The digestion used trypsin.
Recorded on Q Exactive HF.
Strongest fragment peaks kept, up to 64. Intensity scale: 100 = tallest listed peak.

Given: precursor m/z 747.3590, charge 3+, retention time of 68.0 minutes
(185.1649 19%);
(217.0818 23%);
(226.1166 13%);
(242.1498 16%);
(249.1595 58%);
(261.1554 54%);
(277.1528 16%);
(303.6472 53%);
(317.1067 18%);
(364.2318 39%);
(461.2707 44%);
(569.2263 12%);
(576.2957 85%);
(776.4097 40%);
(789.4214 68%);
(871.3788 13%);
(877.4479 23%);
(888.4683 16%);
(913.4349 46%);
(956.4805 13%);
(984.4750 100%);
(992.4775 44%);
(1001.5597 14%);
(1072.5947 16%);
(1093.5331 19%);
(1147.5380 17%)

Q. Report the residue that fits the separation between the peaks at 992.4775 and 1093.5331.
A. The gap comes to 101.0556. The residue that fits is threonine (T), residue mass 101.0477.

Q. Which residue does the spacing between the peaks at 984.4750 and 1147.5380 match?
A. A difference of 163.0630 is observed; it matches tyrosine (Y), residue mass 163.0633.

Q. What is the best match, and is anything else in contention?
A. ILHFDETGAYTDTSIDTVNK
Estimated confidence: 99%

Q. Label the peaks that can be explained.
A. b9 at 984.4750 | y5 at 576.2957 | y2 at 261.1554 | b8 at 913.4349 | y9 at 992.4775 | y4 at 461.2707 | y7 at 776.4097 | b3 at 364.2318 | y8 at 877.4479 | internal-TD at 217.0818 | y10 at 1093.5331 | b10 at 1147.5380 | a9 at 956.4805

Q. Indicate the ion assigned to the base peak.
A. You are looking at b9 at m/z 984.4750, which corresponds to the first 9 residues (ILHFDETGA), charge 1+.

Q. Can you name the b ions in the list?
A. b3, b8, b9 and b10.

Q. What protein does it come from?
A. Glucosyltransferase-I (gtfB, P08987), residues 190 to 209.